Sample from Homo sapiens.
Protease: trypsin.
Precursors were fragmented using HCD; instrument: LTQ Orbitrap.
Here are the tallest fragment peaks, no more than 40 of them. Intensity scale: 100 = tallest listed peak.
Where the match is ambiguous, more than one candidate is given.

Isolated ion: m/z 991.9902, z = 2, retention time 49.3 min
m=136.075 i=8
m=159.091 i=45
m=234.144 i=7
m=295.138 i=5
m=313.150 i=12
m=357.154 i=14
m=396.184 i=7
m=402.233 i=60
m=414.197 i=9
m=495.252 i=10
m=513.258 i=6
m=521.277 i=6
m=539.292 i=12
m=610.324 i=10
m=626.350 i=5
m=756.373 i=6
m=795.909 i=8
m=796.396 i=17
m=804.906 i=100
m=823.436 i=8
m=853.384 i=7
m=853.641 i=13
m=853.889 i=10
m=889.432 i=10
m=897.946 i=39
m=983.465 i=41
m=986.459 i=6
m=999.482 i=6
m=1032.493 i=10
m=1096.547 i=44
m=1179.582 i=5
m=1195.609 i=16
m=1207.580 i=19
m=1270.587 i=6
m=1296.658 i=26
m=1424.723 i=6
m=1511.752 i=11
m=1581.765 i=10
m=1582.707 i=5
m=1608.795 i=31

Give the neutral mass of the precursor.
It is 1981.966 Da, since (m/z − 1.00728) × 2 gives that value.

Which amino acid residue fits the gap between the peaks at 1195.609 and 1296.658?
Difference 101.049, in line with threonine (T) (residue mass 101.048).

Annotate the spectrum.
234.144 y2 +SK, 402.233 y4 +PA, 539.292 y5 +H, 610.324 y6 +A, 823.436 y8 +NV, 983.465 y9 +C(+57.02), 1096.547 y10 +I, 1195.609 y11 +V, 1296.658 y12 +T, 1424.723 y13 +Q, 1511.752 y14 +S, 756.373 y14^2, 1608.795 y15 +P, 804.906 y15^2, 897.946 y16^2 +W, 521.277 y5-H2O, 795.909 y15-H2O^2, 796.396 y15-NH3^2, 889.432 y16-NH3^2, 357.154 b3-H2O, 295.138 internal-PSQ-H2O, 313.150 internal-PSQ, 414.197 internal-PSQT, 626.350 internal-PSQTVI, 159.091 immonium W

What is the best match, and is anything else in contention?
STWPSQTVIC(+57.02)NVAHPASK, probability 99%

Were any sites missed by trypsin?
No missed sites.

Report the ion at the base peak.
m/z 804.906 is y15^2: the last 15 residues (PSQTVICNVAHPASK), charge 2+.

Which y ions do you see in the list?
y2, y4, y5, y6, y8, y9, y10, y11, y12, y13, y14, y15 and y16.

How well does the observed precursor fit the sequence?
m/z calculated: 991.9913. Resulting error: -1.1 ppm.